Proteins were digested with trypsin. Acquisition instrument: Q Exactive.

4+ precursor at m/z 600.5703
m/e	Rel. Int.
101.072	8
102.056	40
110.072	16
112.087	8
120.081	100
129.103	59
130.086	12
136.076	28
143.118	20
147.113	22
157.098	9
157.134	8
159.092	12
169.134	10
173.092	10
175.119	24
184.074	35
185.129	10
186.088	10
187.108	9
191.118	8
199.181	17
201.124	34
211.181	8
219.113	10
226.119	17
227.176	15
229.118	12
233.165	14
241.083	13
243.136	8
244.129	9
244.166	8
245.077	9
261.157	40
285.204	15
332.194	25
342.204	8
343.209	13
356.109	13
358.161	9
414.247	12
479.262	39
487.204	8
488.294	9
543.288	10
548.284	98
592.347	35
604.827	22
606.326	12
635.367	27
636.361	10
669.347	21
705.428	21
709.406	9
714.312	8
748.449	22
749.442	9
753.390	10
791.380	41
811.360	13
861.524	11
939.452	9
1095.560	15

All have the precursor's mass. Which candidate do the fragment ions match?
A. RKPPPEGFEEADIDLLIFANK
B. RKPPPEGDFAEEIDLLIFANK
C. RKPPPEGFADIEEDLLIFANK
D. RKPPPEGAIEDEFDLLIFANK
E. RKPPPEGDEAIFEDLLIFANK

Select C (RKPPPEGFADIEEDLLIFANK). Matched b and y fragment ions: 8 for A, 10 for B, 12 for C, 8 for D and 9 for E.

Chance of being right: 0.99
Marked peaks: 102.056 -> imm E, 112.087 -> imm R-NH3, 120.081 -> imm F, 129.103 -> y1-H2O, 130.086 -> y1-NH3, 147.113 -> y1, 186.088 -> int(AN), 191.118 -> int(FA-CO), 199.181 -> int(LL-CO), 201.124 -> int(DI-CO), 219.113 -> int(FA), 227.176 -> int(LL), 229.118 -> int(DI), 243.136 -> int(IE), 244.129 -> y2-NH3, 245.077 -> int(ED), 261.157 -> y2, 285.204 -> b2, 332.194 -> y3, 342.204 -> int(DLL), 358.161 -> int(DIE), 479.262 -> y4, 487.204 -> int(DIEE), 548.284 -> b10^2, 592.347 -> y5, 604.827 -> b11^2, 669.347 -> b12^2, 705.428 -> y6, 791.380 -> b14^2, 1095.560 -> b10